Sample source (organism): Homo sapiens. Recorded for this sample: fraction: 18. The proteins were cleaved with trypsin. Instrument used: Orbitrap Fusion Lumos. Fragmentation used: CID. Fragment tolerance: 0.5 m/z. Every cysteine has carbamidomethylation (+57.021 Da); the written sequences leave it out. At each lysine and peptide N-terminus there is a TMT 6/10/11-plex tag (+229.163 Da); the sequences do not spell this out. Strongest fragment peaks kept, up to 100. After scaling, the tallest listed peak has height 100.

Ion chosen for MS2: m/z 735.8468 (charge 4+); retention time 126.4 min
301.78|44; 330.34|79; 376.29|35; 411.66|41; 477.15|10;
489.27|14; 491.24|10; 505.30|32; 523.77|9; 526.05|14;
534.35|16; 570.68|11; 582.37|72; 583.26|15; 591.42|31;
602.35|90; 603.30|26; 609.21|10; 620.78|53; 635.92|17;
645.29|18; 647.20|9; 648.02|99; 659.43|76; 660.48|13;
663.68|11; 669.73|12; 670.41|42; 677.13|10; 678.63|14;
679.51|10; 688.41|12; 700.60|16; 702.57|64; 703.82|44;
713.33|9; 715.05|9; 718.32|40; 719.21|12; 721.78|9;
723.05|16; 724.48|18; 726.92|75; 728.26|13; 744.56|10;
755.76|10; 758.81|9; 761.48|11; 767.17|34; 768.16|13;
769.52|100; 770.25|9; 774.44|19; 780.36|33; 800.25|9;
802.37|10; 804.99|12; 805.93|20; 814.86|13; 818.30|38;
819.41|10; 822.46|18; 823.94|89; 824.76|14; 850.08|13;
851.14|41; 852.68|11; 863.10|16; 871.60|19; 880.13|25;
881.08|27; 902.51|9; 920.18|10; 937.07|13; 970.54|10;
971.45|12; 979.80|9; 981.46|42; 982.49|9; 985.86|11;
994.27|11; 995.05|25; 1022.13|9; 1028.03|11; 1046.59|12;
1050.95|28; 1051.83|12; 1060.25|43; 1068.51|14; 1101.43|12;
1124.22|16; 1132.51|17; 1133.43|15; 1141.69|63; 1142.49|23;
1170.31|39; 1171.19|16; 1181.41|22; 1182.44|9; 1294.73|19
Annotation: y3^2+ (301.78), y4^2+ (330.34), y1 (376.29), b2 (489.27), y2 (505.30), y3 (602.35), y3 M+1 (603.30), y9^2+ (620.78), y4 (659.43), y4 M+1 (660.48), y10^2+ (702.57), y11^2+ (767.17), b11^2+ (769.52), b5 (818.30), b5 M+1 (819.41), y5 (822.46), y12^2+ (823.94), b12^2+ (851.14), y14^2+ or b14^2+ (937.07), b6 (981.46), b6 M+1 (982.49), b16^2+ (1060.25), y7 or b7 (1068.51), b17^2+ (1141.69), b18^2+ (1170.31), b9 (1294.73)
ID: CVEEAYSLLNEYGDDMYGPEK (99%)
PTMs: only the fixed ones | Elemental formula: C123[13C]8H196N26[15N]2O44S2 | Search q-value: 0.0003 | From protein: THUMP domain-containing protein 1 (THUMPD1, Q9NXG2) | Location: 57-77 | Taxon: Homo sapiens | Precursor neutral mass: 2939.358 Da